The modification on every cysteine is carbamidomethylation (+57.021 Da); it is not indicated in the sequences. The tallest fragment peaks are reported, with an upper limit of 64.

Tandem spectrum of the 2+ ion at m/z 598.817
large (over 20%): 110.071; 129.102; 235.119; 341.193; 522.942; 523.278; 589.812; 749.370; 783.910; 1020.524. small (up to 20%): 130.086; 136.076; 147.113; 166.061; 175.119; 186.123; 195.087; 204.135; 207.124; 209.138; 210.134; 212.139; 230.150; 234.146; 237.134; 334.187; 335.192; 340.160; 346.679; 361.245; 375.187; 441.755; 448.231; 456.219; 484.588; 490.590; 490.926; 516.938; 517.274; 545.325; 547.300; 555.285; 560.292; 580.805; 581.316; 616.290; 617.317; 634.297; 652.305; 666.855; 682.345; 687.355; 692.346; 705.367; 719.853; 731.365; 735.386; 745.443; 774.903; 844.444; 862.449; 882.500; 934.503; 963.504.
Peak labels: y1 +K at 147.11; y2 +S at 234.15; y3 +T at 335.19; y5 +PL at 545.33; y7 +SL at 745.44; y8 +H at 882.50; y8 2+ at 441.76; b6 at 652.31; b7 +P at 749.37; b7 2+ at 375.19; b8 +L at 862.45; b9 +T at 963.50; y1-H2O at 129.10; y1-NH3 at 130.09; b6-H2O at 634.30; b8-H2O at 844.44; p-H2O 2+ at 589.81; H immonium at 110.07
Best hit: EGQHSLPLTSK
Posterior probability: 0.99
Mods: none | Cleavages seen: 7 of 10 | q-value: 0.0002 | Protein: Coenzyme A biosynthesis bifunctional protein CoaBC (coaBC, Q9KVD1) | Organism: Vibrio cholerae | Measured neutral mass: 1195.619 Da
Likely also present: TKPHVNVGTIGHVDHGK, charge 3, m/z 599.32; its peaks: y2 at 204.14; b2 at 230.15; y3 at 341.19; y4 at 456.22; y5 at 555.29; y6 at 692.35; y10 at 1020.52

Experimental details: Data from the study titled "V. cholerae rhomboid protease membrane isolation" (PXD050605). Sampled organism(s): Vibrio cholerae O1 biovar El Tor str. N16961. Sample conditions: strain: N16961; material: membrane fraction; fraction: gel band 10. The digesting enzyme was trypsin. Data were collected on Orbitrap Fusion Lumos.